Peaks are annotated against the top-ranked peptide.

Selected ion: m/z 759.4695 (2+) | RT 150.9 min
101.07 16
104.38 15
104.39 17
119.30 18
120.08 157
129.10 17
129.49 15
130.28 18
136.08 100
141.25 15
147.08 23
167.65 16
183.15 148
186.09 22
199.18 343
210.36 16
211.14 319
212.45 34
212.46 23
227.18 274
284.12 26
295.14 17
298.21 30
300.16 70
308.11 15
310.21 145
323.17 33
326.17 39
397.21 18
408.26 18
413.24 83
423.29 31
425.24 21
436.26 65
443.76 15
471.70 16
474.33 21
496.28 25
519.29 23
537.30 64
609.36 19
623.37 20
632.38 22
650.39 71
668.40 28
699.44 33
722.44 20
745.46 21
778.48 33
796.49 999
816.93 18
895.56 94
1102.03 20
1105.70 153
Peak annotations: 474.33 = y4+, 699.44 = y6+, 796.49 = y7+, 895.56 = y8+, 1105.70 = y10+, 227.18 = b2+, 298.21 = b3+, 413.24 = b4+, 623.37 = b6+, 722.44 = b7+, 129.10 = y1-H2O+, 778.48 = y7-H2O+, 199.18 = a2+, 183.15 = PL-CO internal, 211.14 = PL internal, 284.12 = ADP internal, 300.16 = LAD internal, 310.21 = PLV internal, 323.17 = PPQ internal, 326.17 = DPL internal, 397.21 = LADP internal, 425.24 = DPLV internal, 436.26 = PPQL internal, 537.30 = PPQLT internal, 632.38 = PLVPPQ internal, 650.39 = PPQLTI internal, 101.07 = imm. Q
Candidate: LLADPLVPPQLTIK
Confidence in the match: confident, 99%
Modified residues: none
Calculated mass: 1516.9229 Da
Mass error: +1.0 ppm
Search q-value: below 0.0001
Source protein: NADH-ubiquinone oxidoreductase 75 kDa subunit, mitochondrial (NDUFS1, P28331)
Residues: 679-692
Species: Homo sapiens
Measured neutral mass: 1516.924 Da
Order taken from the database: P5-L6, P9-Q10, L11-K14

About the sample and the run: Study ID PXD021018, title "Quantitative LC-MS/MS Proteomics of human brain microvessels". The biological material was derived from Homo sapiens. Proteolysis: trypsin. Which instrument and fragmentation? Q Exactive HF and HCD.